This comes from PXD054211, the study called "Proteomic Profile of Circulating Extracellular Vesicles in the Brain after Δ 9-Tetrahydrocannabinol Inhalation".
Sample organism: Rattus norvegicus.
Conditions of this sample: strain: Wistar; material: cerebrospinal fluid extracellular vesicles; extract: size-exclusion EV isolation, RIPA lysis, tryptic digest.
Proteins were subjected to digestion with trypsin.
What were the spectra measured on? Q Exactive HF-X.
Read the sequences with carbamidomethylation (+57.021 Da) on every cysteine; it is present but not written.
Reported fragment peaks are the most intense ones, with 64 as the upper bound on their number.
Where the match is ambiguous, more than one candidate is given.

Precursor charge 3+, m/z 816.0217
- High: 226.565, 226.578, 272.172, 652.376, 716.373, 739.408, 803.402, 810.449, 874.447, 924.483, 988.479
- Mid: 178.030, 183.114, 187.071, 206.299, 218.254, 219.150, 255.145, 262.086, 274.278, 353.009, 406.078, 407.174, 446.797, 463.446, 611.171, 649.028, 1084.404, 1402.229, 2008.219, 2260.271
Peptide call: VFCNM(+15.99)ETGETCINASPM(+15.99)TVPR
Confidence: 0.90
Not ruled out: none in contention
Mods: oxidation on M5 and oxidation on M17; Molecular formula: C99H160N28O36S4; Precursor error: -0.0 ppm; Cleavages seen: 7 of 20; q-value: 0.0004; Source protein: Collagen alpha-1(III) chain (Col3a1, P13941); Residues: 1289-1309; Observed mass: 2445.043 Da; Stretches of unproven order: V1-C3, N4-E9, T10-I12, P16-V19, P20-R21
Assignments: 272.17 [y2], 716.37 [y6], 803.40 [y7], 874.45 [y8], 988.48 [y9], 407.17 [b3], 1084.40 [b9], 255.15 [y2-NH3], 652.38 [y6-CH4SO], 739.41 [y7-CH4SO], 810.45 [y8-CH4SO], 924.48 [y9-CH4SO], 219.15 [a2], 187.07 [int GE], 262.09 [int NM(+15.99)]